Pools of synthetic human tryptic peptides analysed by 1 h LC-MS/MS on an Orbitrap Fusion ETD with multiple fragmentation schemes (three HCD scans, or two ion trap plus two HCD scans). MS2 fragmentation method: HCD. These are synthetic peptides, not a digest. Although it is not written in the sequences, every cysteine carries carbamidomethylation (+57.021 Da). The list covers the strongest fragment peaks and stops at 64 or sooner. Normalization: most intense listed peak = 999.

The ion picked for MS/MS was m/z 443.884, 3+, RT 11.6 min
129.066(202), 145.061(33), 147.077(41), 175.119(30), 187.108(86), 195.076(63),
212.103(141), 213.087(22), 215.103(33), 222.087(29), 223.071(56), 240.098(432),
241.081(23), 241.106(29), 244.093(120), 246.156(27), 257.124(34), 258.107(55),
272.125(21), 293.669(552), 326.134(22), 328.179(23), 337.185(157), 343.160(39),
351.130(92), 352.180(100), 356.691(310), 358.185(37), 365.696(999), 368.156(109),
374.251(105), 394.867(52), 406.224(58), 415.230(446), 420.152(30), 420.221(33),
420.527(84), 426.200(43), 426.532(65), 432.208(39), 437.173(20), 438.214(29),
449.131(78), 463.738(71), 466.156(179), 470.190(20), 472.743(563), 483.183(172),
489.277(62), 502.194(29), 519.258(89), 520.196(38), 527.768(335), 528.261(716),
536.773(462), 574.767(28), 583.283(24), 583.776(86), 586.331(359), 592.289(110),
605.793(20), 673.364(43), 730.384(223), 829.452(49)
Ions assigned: 175.119 y_1; 246.156 y_2; 374.251 y_3; 489.277 y_4; 586.331 y_5; 293.669 y_5++; 673.364 y_6; 337.185 y_6++; 730.384 y_7; 365.696 y_7++; 829.452 y_8; 415.230 y_8++; 472.743 y_9++; 536.773 y_10++; 358.185 y_10+++; 258.107 b_2; 328.179 y_6-H2O++; 356.691 y_7-H2O++; 406.224 y_8-H2O++; 463.738 y_9-H2O++; 527.768 y_10-H2O++; 528.261 y_10-NH3++; 592.289 y_11-NH3++; 240.098 b_2-H2O; 241.081 b_2-NH3; 368.156 b_3-H2O; 483.183 b_4-H2O; 438.214 prec-NH3+++; 145.061 int GS; 187.108 int DV-CO; 213.087 int PD; 215.103 int DV; 244.093 int QD; 257.124 int QQ; 272.125 int DVG; 343.160 int QDV
Assignment: EQQDVGSPDKAR
Chance of being right: 0.99
Other candidates: n/a
Calculated monoisotopic mass: 1328.6321 Da
Intensity explained: 80%
Cleavages seen: 10 of 11
Order not shown by the fragments: E1-Q2